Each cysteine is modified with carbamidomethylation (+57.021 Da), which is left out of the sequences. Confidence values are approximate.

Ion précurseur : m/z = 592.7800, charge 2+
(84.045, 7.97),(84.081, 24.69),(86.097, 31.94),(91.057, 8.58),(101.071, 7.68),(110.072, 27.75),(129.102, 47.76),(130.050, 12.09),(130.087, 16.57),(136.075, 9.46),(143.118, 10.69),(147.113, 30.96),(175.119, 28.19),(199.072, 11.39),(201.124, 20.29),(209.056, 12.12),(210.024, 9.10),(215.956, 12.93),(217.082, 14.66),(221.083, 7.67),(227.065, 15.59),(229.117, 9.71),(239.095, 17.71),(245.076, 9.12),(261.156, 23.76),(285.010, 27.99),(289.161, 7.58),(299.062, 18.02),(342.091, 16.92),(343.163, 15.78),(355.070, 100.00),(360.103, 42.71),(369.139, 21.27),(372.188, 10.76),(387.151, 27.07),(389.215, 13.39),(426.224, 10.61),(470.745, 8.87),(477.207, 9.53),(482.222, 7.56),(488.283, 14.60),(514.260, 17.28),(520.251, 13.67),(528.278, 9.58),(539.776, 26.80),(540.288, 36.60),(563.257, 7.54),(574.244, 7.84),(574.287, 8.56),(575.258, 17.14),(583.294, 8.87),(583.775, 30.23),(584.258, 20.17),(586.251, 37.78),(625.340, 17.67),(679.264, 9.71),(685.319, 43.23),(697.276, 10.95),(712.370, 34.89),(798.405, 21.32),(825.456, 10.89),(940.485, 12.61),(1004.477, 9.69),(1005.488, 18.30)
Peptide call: [Formyl]-ESDLSHVQNK (85%); alternatively other (15%)
Molecular formula: C48H77N15O20
Calculated monoisotopic mass: 1183.5469 Da
Intensity explained: 45%
Cleavages seen: 9 of 9
Protein's organism: Mus musculus
Order not shown by the fragments: none
Ion assignments: 84.045 = Imm-E-18; 84.081 = Imm-K-17; 86.097 = Imm-L/I; 101.071 = Imm-Q; 110.072 = Imm-H; 129.102 = y1-18; 130.050 = a1; 130.087 = y1-17; 147.113 = y1; 217.082 = a2; 227.065 = b2-18; 245.076 = b2; 261.156 = y2; 342.091 = b3-18; 360.103 = b3; 372.188 = y3-17; 389.215 = y3; 470.745 = y8^2; 488.283 = y4; 514.260 = y9^2; 583.775 = parent-18^2; 584.258 = parent-17^2; 625.340 = y5; 679.264 = b6-18; 697.276 = b6; 712.370 = y6; 825.456 = y7; 940.485 = y8

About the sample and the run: Source organism: Mus musculus. Sample details: strain: C57BL/6; material: jejunum enterocytes. Digestion was done with trypsin. Frag. method: HCD.